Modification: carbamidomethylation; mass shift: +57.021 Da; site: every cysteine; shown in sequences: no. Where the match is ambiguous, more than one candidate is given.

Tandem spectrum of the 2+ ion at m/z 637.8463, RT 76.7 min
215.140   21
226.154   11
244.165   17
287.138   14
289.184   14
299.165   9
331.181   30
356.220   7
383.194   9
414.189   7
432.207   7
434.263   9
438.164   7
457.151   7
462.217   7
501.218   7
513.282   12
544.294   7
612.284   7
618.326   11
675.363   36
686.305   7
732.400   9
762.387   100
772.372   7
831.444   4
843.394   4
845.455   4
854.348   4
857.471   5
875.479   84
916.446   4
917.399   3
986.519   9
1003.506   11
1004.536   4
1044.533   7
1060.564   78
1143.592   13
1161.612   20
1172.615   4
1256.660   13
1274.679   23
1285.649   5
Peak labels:
244.165: y2 +PK
618.326: y5 +WTS
762.387: y7 +SG
875.479: y8 +L
1003.506: y9 +Q
1161.612: y11 +TG
215.140: b2 +LT
226.154: y2-H2O
1143.592: y11-H2O
383.194: b4-NH3
1274.679: p
287.138: int(TGQ)
Possible sequences:
#1 LTGQLSGWTSPK (near certain)
PTMs: none; Bond coverage: 7 of 11; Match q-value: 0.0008; Precursor neutral mass: 1273.678 Da; Residues whose order the peaks leave open: S6-G7, W8-S10, P11-K12

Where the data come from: Derived from Xenopus laevis. Sample details: material: chromatin immunoprecipitate from sperm nuclei replicated in egg extract; extract: formaldehyde cross-linked chromatin immunoprecipitation, in-gel tryptic digest. The enzyme used for digestion was trypsin. Instrument of acquisition: TripleTOF 4600.